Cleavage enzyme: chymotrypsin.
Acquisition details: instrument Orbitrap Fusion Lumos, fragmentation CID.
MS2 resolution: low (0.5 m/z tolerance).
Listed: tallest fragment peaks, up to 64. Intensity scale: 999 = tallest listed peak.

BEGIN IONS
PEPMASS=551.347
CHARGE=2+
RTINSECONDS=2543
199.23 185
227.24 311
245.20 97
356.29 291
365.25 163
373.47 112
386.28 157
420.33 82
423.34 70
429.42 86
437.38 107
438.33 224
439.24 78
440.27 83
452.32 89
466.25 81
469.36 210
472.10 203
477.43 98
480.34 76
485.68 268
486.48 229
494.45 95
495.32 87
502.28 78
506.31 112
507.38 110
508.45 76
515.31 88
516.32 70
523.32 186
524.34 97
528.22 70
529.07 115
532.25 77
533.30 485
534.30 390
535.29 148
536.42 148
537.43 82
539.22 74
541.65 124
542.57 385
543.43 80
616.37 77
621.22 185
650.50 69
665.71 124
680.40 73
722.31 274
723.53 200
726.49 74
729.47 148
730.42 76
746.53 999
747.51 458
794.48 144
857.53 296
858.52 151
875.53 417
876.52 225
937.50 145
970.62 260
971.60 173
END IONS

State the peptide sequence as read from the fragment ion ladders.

The precursor is at m/z 551.347, its charge is 2+, and its neutral mass is 1100.679 Da.

y-ion series, C-terminus onward, starting at 19.018 (water plus a proton):
y2 245.20: +226.18 = maybe E + P, or L/I + L/I; order not shown
y4 536.42: +291.22 = maybe K/Q + Y; order not shown
y6 746.53: +210.11 = maybe L/I + P; order not shown
y7 875.53: +129.00 = E
Last y ion to MH+: 226.16 = maybe E + P, or L/I + L/I; order not shown

With a proton (1.007) as the starting point, the b ladder from the N-terminus reads:
b2 227.24: +226.23 = maybe E + P, or L/I + L/I; order not shown
b3 356.29: +129.05 = E
b? 729.47: +373.18 = an unassigned stretch
b? 857.53: +128.06 = K/Q
b? 970.62: +113.09 = L/I
Spacing between the final b ion and MH+ minus water: 113.06 = L/I

Across the two ladders, b 729.47 to the complement of y 536.42: 163.20 = Y

That gives [226.23 Da]E[210.11 Da]Y(K/Q)LL; these steps do not settle the rest. Each L may be isoleucine.

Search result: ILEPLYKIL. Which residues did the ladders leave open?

- IL: calculated 226.168, observed 226.23
- PL: calculated 210.137, observed 210.11
Peptide mass: 1100.685 Da (calculated).

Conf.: 99%
Explained peaks:
  199.23 a2
  227.24 b2
  245.20 y2
  356.29 b3
  429.42 b7^2+ or y7-18^2+
  438.33 y7^2+
  536.42 y4
  542.57 parent-18^2+
  729.47 b6
  730.42 b6 iso1
  746.53 y6
  747.51 y6 iso1
  857.53 b7
  875.53 y7
  876.52 y7 iso1
  970.62 b8